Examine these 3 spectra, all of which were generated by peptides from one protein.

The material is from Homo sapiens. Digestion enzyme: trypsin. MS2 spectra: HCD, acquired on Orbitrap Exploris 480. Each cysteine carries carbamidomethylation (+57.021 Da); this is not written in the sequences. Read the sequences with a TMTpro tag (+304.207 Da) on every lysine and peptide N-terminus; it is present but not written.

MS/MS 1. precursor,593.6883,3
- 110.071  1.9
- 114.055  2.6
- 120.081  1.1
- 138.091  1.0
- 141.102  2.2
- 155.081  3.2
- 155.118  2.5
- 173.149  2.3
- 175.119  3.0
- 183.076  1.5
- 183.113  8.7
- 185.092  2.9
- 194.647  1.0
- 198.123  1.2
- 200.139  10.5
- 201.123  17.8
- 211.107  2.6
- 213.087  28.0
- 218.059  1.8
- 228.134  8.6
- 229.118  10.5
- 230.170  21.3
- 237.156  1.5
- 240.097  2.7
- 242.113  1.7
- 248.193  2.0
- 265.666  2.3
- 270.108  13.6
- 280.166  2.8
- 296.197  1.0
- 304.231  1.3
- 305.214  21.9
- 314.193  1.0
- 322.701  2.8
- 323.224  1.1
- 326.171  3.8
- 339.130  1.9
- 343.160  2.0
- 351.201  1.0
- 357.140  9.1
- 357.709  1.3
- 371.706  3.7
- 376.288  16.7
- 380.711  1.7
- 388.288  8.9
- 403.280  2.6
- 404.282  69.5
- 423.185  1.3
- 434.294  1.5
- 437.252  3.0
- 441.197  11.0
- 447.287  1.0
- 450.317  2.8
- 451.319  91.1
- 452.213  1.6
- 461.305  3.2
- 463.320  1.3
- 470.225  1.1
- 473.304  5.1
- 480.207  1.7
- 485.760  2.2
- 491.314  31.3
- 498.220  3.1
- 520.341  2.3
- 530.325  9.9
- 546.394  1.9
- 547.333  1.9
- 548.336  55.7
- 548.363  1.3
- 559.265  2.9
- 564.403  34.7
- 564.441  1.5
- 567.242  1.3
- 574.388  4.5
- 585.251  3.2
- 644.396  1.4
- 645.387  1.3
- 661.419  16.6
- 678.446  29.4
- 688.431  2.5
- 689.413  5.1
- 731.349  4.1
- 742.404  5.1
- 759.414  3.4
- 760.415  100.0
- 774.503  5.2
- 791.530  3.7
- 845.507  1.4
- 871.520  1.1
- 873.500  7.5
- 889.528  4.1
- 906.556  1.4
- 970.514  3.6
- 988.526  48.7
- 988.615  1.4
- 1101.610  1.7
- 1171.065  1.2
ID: VSGPDLDLNLK 99%
Peak labels:
155.08  int. GP
185.09  int. PD-CO
200.14  int. LN-CO
201.12  int. DL-CO
213.09  int. PD
228.13  int. LN
229.12  int. DL
242.11  int. SGP
270.11  int. GPD
305.21  cleaved tag
326.17  int. PDL
343.16  int. DLN
357.14  int. SGPD
376.29  a1
404.28  b1
434.29  y1-NH3
441.20  int. PDLD
451.32  y1
463.32  a2
473.30  b2-H2O
491.31  b2
520.34  a3
530.33  b3-H2O
546.39  y2-H2O
548.34  b3
564.40  y2
645.39  b4
661.42  y3-NH3
678.45  y3
742.40  b5-H2O
760.42  b5
774.50  y4-NH3
791.53  y4
845.51  a6
873.50  b6
889.53  y5-NH3
906.56  y5
970.51  b7-H2O
988.53  b7
1101.61  b8

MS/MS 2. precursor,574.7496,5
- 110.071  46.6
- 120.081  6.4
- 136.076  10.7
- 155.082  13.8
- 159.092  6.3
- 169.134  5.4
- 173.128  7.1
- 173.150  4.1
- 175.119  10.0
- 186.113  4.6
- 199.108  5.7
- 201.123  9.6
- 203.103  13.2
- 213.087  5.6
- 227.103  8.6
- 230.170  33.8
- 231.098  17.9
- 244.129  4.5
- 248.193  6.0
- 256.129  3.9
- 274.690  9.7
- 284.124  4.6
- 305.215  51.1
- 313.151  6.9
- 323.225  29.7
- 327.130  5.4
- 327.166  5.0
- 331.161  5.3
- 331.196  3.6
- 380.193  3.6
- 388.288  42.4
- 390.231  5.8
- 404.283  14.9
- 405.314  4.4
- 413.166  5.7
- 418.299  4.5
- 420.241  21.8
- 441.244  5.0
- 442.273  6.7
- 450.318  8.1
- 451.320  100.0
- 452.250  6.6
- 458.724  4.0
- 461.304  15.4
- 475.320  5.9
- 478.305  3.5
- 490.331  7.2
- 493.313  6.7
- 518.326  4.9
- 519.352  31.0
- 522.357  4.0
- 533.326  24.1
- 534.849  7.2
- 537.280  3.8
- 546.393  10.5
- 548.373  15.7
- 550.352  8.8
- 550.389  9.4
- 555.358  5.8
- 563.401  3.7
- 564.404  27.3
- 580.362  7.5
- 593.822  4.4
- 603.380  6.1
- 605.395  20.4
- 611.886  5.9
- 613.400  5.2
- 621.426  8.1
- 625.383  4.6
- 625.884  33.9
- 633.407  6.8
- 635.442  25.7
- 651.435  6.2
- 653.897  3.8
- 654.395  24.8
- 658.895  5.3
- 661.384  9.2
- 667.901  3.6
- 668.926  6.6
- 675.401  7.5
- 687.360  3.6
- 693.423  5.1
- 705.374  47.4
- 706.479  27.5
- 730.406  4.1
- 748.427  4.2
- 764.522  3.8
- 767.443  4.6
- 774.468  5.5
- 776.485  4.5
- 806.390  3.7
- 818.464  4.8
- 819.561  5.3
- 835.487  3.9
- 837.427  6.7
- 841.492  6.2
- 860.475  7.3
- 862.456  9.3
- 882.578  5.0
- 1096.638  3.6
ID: VEGDLKGPEADIKGPK 99%
Peak labels:
274.69  y2 2+
284.12  int. GPE
305.22  cleaved tag
404.28  b1
413.17  int. PEAD
451.32  y1
519.35  y4 2+
533.33  b2
548.37  y2
605.40  y3
625.88  b6 2+
633.41  y6 2+
654.40  b7 2+
668.93  y7 2+
687.36  b4-H2O
705.37  b4
767.44  b9 2+
818.46  b5
860.48  b11 2+

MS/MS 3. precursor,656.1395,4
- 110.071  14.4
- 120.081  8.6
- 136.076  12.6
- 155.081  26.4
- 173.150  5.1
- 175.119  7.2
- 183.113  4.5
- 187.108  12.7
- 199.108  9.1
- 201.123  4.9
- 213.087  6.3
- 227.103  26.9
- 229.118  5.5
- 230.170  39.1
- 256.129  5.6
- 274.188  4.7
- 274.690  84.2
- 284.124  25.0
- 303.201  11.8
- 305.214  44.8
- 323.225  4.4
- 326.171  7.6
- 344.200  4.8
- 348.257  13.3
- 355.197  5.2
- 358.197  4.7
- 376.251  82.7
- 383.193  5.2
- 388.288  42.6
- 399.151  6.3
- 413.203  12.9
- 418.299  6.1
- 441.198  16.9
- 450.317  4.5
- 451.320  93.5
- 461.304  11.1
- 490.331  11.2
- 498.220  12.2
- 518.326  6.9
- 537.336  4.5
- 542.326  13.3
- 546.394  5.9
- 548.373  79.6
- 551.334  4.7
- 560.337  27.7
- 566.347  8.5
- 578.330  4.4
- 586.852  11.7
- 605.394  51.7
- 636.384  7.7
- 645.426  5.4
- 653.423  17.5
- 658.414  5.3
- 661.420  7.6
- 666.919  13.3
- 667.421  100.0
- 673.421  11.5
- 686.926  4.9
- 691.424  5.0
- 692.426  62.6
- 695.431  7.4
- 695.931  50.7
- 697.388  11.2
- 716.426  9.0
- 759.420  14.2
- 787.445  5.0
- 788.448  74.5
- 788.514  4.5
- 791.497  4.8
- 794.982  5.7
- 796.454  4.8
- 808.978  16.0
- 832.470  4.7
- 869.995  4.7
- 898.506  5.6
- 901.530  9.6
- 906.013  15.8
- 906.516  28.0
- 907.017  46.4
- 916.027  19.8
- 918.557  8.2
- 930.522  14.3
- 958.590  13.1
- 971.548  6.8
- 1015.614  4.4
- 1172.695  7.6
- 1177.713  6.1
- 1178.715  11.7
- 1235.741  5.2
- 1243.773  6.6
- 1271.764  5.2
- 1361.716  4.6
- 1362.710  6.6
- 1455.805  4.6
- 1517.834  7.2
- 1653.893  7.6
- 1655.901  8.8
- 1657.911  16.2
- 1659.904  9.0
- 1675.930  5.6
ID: APSLDIKGPEVDVSGPK 99%
Peak labels:
155.08  int. GP
183.11  int. SL-H2O
187.11  int. VS
199.11  int. PE-CO
201.12  int. SL
227.10  int. PE
229.12  int. LD
274.69  y2 2+
284.12  int. GPE
303.20  y3 2+
305.21  cleaved tag
326.17  int. PEV
348.26  a1
376.25  b1
383.19  int. GPEV
413.20  int. PSLD
441.20  int. PEVD
451.32  y1
490.33  int. KG
542.33  b3-H2O
546.39  int. IK
548.37  y2
560.34  b3
605.39  y3
645.43  a4
658.41  b7-H2O 2+
661.42  int. DIK
667.42  b7 2+
673.42  b4
686.93  b8-H2O 2+
692.43  y4
695.93  b8 2+
716.43  int. KGPE
788.45  b5
791.50  y5
808.98  b10 2+
901.53  b6
906.52  y6
907.02  b12-H2O 2+
916.03  b12 2+
958.59  int. PSLDIK

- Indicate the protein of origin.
  Neuroblast differentiation-associated protein AHNAK (AHNAK, Q09666).